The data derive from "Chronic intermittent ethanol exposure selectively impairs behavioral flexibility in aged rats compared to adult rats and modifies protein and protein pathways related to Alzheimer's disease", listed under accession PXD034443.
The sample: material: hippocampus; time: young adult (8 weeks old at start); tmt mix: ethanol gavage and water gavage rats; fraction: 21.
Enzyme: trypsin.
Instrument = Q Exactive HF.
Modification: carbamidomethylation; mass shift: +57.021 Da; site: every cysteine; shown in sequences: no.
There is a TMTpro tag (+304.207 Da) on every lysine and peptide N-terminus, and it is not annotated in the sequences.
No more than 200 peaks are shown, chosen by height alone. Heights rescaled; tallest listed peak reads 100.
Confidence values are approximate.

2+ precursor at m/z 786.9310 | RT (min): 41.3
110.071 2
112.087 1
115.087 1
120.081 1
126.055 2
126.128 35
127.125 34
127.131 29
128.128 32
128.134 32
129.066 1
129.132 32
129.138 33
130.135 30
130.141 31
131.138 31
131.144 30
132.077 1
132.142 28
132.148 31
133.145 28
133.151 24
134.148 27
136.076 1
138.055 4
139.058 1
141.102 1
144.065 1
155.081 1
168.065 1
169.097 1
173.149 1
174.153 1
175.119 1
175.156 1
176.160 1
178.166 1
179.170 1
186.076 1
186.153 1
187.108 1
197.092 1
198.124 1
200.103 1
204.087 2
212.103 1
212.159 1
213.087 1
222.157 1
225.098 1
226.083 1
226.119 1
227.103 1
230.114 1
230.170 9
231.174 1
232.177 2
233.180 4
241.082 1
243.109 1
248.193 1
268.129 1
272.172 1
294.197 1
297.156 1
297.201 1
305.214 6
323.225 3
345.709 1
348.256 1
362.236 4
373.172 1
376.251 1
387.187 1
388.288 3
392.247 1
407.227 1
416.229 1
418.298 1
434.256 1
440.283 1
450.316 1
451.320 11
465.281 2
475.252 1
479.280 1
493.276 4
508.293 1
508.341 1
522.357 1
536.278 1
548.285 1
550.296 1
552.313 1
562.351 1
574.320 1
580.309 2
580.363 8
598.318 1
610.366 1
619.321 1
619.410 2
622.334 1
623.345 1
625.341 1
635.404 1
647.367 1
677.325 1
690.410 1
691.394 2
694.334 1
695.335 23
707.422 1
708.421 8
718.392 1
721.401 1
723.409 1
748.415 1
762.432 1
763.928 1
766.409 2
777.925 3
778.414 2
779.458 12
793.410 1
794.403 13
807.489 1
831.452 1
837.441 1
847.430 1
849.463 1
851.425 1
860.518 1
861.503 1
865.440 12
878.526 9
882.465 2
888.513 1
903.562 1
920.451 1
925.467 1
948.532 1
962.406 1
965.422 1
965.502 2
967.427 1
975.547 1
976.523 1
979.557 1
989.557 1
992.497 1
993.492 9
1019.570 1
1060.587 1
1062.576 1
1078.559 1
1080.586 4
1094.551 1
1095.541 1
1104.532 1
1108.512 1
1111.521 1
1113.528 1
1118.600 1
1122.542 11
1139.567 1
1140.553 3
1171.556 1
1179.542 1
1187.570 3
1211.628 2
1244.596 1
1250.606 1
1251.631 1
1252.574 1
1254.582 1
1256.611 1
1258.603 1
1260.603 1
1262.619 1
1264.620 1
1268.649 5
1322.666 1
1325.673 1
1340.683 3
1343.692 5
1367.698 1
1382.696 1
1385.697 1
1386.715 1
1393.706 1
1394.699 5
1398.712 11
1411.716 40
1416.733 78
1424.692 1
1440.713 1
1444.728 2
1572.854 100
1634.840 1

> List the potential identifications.
GMSDVAQEK (confident, 99%)

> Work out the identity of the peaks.
| m/z | ion |
|---|---|
| 126.128 | reporter ion |
| 127.125 | reporter ion |
| 127.131 | reporter ion |
| 128.128 | reporter ion |
| 128.134 | reporter ion |
| 129.132 | reporter ion |
| 129.138 | reporter ion |
| 130.135 | reporter ion |
| 130.141 | reporter ion |
| 131.138 | reporter ion |
| 131.144 | reporter ion |
| 132.142 | reporter ion |
| 132.148 | reporter ion |
| 133.145 | reporter ion |
| 133.151 | reporter ion |
| 134.148 | reporter ion |
| 305.214 | whole tag |
| 362.236 | b1 |
| 373.172 | internal-SDVA |
| 451.320 | y1 |
| 465.281 | a2 |
| 493.276 | b2 |
| 552.313 | a3 |
| 562.351 | y2-18 |
| 580.309 | b3 |
| 580.363 | y2 |
| 677.325 | b4-18 |
| 690.410 | y3-18 |
| 691.394 | y3-17 |
| 695.335 | b4 |
| 708.421 | y3 |
| 762.432 | y4-17 |
| 766.409 | a5 |
| 777.925 | prec-18^2 |
| 778.414 | prec-17^2 |
| 779.458 | y4 |
| 794.403 | b5 |
| 837.441 | a6 |
| 847.430 | b6-18 |
| 860.518 | y5-18 |
| 861.503 | y5-17 |
| 865.440 | b6 |
| 878.526 | y5 |
| 965.502 | a7 |
| 975.547 | y6-18 |
| 976.523 | y6-17 |
| 993.492 | b7 |
| 1062.576 | y7-18 |
| 1080.586 | y7 |
| 1094.551 | a8 |
| 1104.532 | b8-18 |
| 1122.542 | b8 |
| 1211.628 | y8 |
| 1572.854 | prec |

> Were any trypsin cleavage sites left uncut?
Zero missed sites.